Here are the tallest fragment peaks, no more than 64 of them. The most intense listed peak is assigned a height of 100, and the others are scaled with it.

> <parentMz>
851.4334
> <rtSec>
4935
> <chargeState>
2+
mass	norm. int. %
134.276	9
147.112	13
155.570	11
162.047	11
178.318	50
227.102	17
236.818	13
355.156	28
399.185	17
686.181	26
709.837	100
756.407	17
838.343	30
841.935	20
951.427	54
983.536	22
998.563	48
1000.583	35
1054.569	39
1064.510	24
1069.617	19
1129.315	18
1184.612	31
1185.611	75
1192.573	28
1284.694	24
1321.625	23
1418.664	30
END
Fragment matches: 838.343 is y6 | 951.427 is y7 | 1064.510 is y8 | 1192.573 is y9 | 1321.625 is y10 | 1418.664 is y11 | 709.837 is y11(2+) | 355.156 is internal-PEQ
Hits:
* LGLPEQILC(nem)SYGQR (confidence 0.90)
Theoretical neutral mass: 1700.8556 Da
Matched intensity: 38%
Precursor neutral mass: 1700.852 Da

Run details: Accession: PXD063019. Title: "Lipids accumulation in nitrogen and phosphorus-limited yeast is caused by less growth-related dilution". The study's record names Yarrowia lipolytica and Rhodotorula toruloides. The sample: strain: IFO0880; material: cells; method: label-free data-dependent acquisition, Orbitrap Fusion Lumos. The enzyme used for digestion was trypsin. Frag. method: HCD.